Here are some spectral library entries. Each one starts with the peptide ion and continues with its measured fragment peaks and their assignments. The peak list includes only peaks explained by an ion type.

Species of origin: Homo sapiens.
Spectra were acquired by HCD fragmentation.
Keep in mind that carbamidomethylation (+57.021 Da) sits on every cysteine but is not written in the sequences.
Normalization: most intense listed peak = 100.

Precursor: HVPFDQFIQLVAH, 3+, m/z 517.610
(101.071 : 9) (Imm-Q), (110.072 : 15) (Imm-H), (120.081 : 100) (Imm-F), (156.077 : 39) (y1), (197.128 : 7) (int. VP),
(209.104 : 6) (y2-18), (209.139 : 20) (a2), (227.114 : 36) (y2), (237.136 : 27) (b2), (242.150 : 18) (int. IQ),
(298.644 : 9) (b5^2+), (326.182 : 17) (y3), (341.218 : 6) (int. QLV), (355.233 : 7) (int. IQL), (360.156 : 9) (int. PFD),
(439.266 : 15) (y4), (481.255 : 15) (b4), (488.215 : 11) (int. PFDQ), (550.299 : 25) (y5-17), (567.326 : 17) (y5),
(596.285 : 12) (b5), (635.280 : 8) (int. PFDQF), (680.406 : 16) (y6), (696.347 : 6) (a6), (724.341 : 47) (b6),
(871.408 : 29) (b7)
Estimated confidence: 0.99

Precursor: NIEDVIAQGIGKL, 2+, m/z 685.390
(186.124 : 8) (int. GK), (200.139 : 100) (a2), (228.134 : 38) (b2), (243.131 : 4) (int. IE), (317.216 : 20) (y3),
(357.177 : 6) (b3), (472.200 : 19) (b4), (487.323 : 9) (y5), (598.349 : 19) (y6-17), (799.517 : 34) (y8),
(898.555 : 8) (y9), (1013.599 : 33) (y10), (1124.640 : 6) (y11-18), (1142.629 : 36) (y11)
Estimated confidence: 0.99

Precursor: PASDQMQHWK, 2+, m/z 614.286
(110.072 : 39) (Imm-H), (129.103 : 26) (y1-18), (130.087 : 20) (y1-17), (141.103 : 100) (a2), (147.113 : 31) (y1),
(159.092 : 36) (Imm-W), (169.098 : 84) (b2), (244.095 : 6) (int. DQ), (256.130 : 19) (b3), (296.151 : 5) (int. HW-28),
(316.165 : 7) (y2-17), (324.146 : 14) (int. HW), (331.127 : 5) (int. SDQ), (333.194 : 51) (y2), (353.148 : 6) (b4-18),
(371.157 : 29) (b4), (420.696 : 5) (y6-17^2+), (448.193 : 14) (b8^2+), (470.254 : 31) (y3), (499.218 : 9) (b5),
(521.231 : 6) (y8-18^2+), (530.240 : 23) (y8^2+), (541.230 : 5) (b9^2+), (541.737 : 6) (b9^2+ M+1), (565.759 : 25) (y9^2+),
(581.289 : 9) (y4-17), (598.315 : 11) (y4), (605.279 : 19) (p-18^2+), (605.777 : 22) (p-17^2+), (729.357 : 19) (y5),
(758.319 : 9) (b7), (840.387 : 15) (y6-17), (857.411 : 15) (y6), (867.380 : 10) (a8), (877.363 : 6) (b8-18),
(895.375 : 24) (b8), (972.441 : 13) (y7), (1059.471 : 61) (y8), (1130.508 : 33) (y9)
Estimated confidence: 0.99

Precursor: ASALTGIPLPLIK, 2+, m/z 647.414
(129.103 : 9) (y1-18), (130.087 : 4) (y1-17), (131.082 : 3) (a2), (141.066 : 5) (b2-18), (147.113 : 9) (y1),
(157.134 : 4) (int. AL-28), (159.077 : 8) (b2), (183.149 : 9) (int. IP-28), (185.129 : 2) (int. AL), (187.144 : 4) (int. LT-28),
(211.144 : 18) (int. IP), (212.103 : 47) (b3-18), (215.139 : 6) (int. LT), (230.114 : 23) (b3), (242.186 : 3) (y2-18),
(254.150 : 4) (int. SAL-18), (260.197 : 8) (y2), (268.166 : 5) (int. GIP), (272.161 : 7) (int. SAL), (308.197 : 5) (int. PLP),
(315.203 : 10) (a4), (324.228 : 11) (int. IPL), (325.187 : 3) (b4-18), (343.198 : 9) (b4), (369.212 : 3) (int. TGIP),
(421.282 : 10) (int. IPLP), (426.235 : 4) (b5-18), (444.246 : 5) (b5), (470.334 : 65) (y4), (483.255 : 11) (b6-18),
(501.268 : 7) (b6), (523.855 : 3) (y10-18^2+), (534.366 : 9) (int. PLPLI), (586.360 : 2) (a7), (596.337 : 6) (b7-18),
(614.352 : 3) (b7), (638.408 : 3) (p-18^2+), (680.471 : 100) (y6), (793.558 : 10) (y7), (850.577 : 37) (y8),
(951.625 : 45) (y9), (1064.708 : 6) (y10), (1135.750 : 2) (y11)
Estimated confidence: 0.99

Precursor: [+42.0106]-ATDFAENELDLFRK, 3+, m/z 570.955
(114.057 : 6) (b1), (120.082 : 57) (Imm-F), (189.089 : 10) (int. TD-28), (191.120 : 13) (int. FA-28), (197.095 : 9) (b2-18),
(199.074 : 11) (int. TD-18), (201.089 : 8) (int. AE), (216.101 : 6) (int. EN-28), (217.084 : 32) (int. TD), (219.115 : 7) (int. FA),
(226.084 : 10) (int. EN-18), (244.095 : 15) (int. EN), (303.216 : 12) (y2), (312.122 : 68) (b3-18), (330.133 : 11) (b3),
(364.153 : 7) (int. TDF), (450.286 : 38) (y3), (459.191 : 41) (b4-18), (530.232 : 15) (b5-18), (563.374 : 80) (y4),
(573.306 : 26) (y9-18^2+), (582.316 : 8) (y9^2+), (617.829 : 28) (y10^2+), (618.335 : 28) (y10^2+ M+1), (678.401 : 100) (y5),
(691.367 : 28) (y11^2+), (691.870 : 31) (y11^2+ M+1), (748.886 : 9) (y12^2+), (791.492 : 37) (y6), (902.365 : 10) (b8-18),
(920.514 : 9) (y7), (1034.578 : 27) (y8)
Estimated confidence: 0.99